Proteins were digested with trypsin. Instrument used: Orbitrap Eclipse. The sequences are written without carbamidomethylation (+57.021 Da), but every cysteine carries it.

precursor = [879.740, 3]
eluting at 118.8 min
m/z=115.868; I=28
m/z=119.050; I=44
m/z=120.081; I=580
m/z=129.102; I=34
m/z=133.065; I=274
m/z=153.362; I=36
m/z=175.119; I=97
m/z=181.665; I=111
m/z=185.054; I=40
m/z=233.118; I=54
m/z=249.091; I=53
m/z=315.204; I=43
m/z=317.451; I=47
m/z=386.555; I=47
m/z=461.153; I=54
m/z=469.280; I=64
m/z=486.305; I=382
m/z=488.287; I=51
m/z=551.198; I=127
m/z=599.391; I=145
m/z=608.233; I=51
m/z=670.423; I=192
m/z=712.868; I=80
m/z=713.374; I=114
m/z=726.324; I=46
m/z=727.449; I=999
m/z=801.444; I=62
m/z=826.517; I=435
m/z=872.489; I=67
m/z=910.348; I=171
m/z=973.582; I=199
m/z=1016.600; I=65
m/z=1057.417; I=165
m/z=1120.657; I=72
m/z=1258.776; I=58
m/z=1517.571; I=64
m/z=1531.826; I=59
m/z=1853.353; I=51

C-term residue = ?
Arginine [R].

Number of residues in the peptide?
The peptide has 23 residues.

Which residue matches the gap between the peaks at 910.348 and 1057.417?
The gap amounts to 147.069; the matching residue is phenylalanine (F) at residue mass 147.068.

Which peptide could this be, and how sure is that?
M(+15.99)TGMNPDFFTDDEFFVGALPTLR, 0.90 / MTGM(+15.99)NPDFFTDDEFFVGALPTLR, 0.10
Positional isomers that this scan does not fully resolve.

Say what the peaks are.
imm. F 120.081
y1 175.119
b2 249.091
TDDE internal 461.153
y4-NH3 469.280
y4 486.305
b5 551.198
y5 599.391
y6 670.423
y7 727.449
y8 826.517
b8 910.348
y9 973.582
b9 1057.417
y10 1120.657
b13 1517.571

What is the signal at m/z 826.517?
The m/z 826.517 peak is y8, meaning the last 8 residues (VGALPTLR), charge 1+.

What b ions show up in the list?
b2, b5, b8, b9 and b13.